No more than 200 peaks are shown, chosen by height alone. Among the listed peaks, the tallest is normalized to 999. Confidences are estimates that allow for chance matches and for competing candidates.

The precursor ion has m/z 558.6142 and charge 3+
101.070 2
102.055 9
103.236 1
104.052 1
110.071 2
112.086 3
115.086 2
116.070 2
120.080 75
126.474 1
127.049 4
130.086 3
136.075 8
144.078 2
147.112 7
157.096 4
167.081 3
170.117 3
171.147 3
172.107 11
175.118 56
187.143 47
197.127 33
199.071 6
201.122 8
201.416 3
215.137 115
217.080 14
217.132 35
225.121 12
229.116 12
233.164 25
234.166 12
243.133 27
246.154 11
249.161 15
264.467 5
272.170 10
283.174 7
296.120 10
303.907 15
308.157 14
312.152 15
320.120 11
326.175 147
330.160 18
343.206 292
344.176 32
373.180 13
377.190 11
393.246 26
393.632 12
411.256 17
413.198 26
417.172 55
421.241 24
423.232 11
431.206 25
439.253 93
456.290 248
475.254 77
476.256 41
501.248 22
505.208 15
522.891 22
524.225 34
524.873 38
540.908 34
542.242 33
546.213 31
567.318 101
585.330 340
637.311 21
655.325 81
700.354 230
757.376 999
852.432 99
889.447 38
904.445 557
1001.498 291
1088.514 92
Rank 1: EITLESPFGDELPAR
Chance of being right: 99%
Modifications: none
Mass error: -6.0 ppm
Cleavages seen: 11 of 14
Observed mass: 1672.821 Da
Order taken from the database: E1-I2, L4-S6
Explained peaks: y1 = 175.118, y2 = 246.154, y3 = 343.206, y3^2+ = 172.107, y4 = 456.290, y5 = 585.330, y6 = 700.354, y7 = 757.376, y8 = 904.445, y9 = 1001.498, y9^2+ = 501.248, b2 = 243.133, b3 = 344.176, y5-18 = 567.318, b2-18 = 225.121, b4-18 = 439.253, b6-18 = 655.325, a1 = 102.055, a2 = 215.137, int. ES-18 = 199.071, int. ES = 217.080, int. FGD = 320.120, int. PFGD = 417.172, int. PFGDE = 546.213, Imm-R-17 = 112.086, Imm-F = 120.080

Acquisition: The sample was prepared from Polytomella sp. SAG 198.80. The sample: strain: SAG 198.80; material: cells; medium: HAP medium with acetate (1 gC/L); time: exponential growth phase. Proteins were cut into peptides with trypsin. The instrument in this experiment was Q Exactive HF.